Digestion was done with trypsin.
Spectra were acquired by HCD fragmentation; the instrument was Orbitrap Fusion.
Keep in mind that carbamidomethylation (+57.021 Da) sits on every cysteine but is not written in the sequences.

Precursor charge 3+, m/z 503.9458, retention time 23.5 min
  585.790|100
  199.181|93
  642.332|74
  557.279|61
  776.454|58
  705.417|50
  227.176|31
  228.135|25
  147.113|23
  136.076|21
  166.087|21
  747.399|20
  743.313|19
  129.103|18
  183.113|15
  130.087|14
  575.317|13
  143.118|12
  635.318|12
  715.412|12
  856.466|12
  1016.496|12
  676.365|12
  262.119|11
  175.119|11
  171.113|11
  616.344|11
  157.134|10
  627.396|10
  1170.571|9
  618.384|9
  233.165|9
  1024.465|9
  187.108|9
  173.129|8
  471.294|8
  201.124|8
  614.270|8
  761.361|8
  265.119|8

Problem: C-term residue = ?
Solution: K = lysine.

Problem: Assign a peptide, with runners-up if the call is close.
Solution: {"LIIGPCNDRPGAVK": "near certain"}

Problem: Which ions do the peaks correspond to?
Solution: 129.10 [y1-H2O]; 130.09 [y1-NH3]; 143.12 [internal-IG-CO]; 147.11 [y1]; 171.11 [internal-IG]; 199.18 [a2]; 227.18 [b2]; 228.14 [internal-GAV]; 471.29 [y5]; 557.28 [y10(2+)]; 585.79 [y11(2+)]; 627.40 [y6]; 642.33 [y12(2+)]; 856.47 [y8]; 1016.50 [y9]; 1170.57 [y11]